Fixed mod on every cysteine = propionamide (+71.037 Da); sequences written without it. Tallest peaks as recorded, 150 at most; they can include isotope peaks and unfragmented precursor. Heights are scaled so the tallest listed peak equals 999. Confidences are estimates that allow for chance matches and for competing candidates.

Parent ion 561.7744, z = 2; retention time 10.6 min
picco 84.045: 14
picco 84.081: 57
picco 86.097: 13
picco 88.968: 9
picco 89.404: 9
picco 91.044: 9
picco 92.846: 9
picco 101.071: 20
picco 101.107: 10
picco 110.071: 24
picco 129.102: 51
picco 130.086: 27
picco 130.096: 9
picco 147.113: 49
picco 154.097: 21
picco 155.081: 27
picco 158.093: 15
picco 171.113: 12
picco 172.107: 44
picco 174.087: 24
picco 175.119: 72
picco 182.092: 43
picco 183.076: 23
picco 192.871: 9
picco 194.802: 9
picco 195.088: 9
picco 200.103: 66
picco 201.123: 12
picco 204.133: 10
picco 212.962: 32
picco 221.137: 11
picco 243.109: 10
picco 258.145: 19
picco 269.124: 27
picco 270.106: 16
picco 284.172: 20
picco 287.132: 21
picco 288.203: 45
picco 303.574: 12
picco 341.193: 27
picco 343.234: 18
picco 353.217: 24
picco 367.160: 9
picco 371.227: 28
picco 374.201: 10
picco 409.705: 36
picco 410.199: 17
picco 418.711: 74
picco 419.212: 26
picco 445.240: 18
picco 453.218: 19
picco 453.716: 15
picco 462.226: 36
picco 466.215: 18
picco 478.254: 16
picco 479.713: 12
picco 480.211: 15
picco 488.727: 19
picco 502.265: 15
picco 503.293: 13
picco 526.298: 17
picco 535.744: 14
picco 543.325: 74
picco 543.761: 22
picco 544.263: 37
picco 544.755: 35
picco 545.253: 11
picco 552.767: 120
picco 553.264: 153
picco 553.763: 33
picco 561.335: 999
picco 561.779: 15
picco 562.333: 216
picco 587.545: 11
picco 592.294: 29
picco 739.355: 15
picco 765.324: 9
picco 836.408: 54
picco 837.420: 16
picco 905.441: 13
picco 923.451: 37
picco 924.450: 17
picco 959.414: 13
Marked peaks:
* 84.045 = immonium Q-NH3
* 84.081 = immonium K-NH3
* 101.071 = a(1)
* 101.107 = immonium K
* 110.071 = immonium H
* 129.102 = y(1)-H2O
* 130.086 = y(1)-NH3
* 147.113 = y(1)
* 172.107 = a(2)
* 182.092 = b(2)-H2O
* 183.076 = b(2)-NH3
* 195.088 = internal-HG
* 200.103 = b(2)
* 269.124 = b(3)-H2O
* 270.106 = b(3)-NH3
* 284.172 = y(2)
* 287.132 = b(3)
* 341.193 = y(3)
* 367.160 = b(4)-NH3
* 410.199 = y(7)-NH3 2+
* 418.711 = y(7) 2+
* 419.212 = y(7) 2+ isotope
* 453.218 = y(8)-H2O 2+
* 453.716 = y(8)-H2O 2+ isotope
* 462.226 = y(8) 2+
* 478.254 = y(4)
* 479.713 = b(9)-H2O 2+
* 480.211 = b(9)-NH3 2+
* 488.727 = b(9) 2+
* 552.767 = precursor-H2O 2+
* 553.264 = precursor-NH3 2+
* 553.763 = precursor-NH3 2+ isotope
* 561.779 = precursor 2+
* 592.294 = y(5)
* 739.355 = y(6)
* 765.324 = b(7)-NH3
* 836.408 = y(7)
* 905.441 = y(8)-H2O
* 923.451 = y(8)
* 924.450 = y(8) isotope
* 959.414 = b(9)-NH3
Shortlist:
  QASPFNHGHK (prob. 0.99)
Monoisotopic mass: 1121.5366 Da | Share of listed intensity explained: 39% | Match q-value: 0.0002 | Protein's organism: Bos taurus | Precursor neutral mass: 1121.534 Da | Order not shown by the fragments: Q1-A2

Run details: Material from Bos taurus was analysed. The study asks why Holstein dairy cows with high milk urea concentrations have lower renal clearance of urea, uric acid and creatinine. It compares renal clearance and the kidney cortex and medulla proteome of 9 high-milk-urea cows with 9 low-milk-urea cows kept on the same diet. Experimental condition: strain: German Holstein; material: kidney cortex and medulla; medium: total mixed ration, 15% crude protein. Proteins were cut into peptides with trypsin. Source instrument: Q Exactive HF.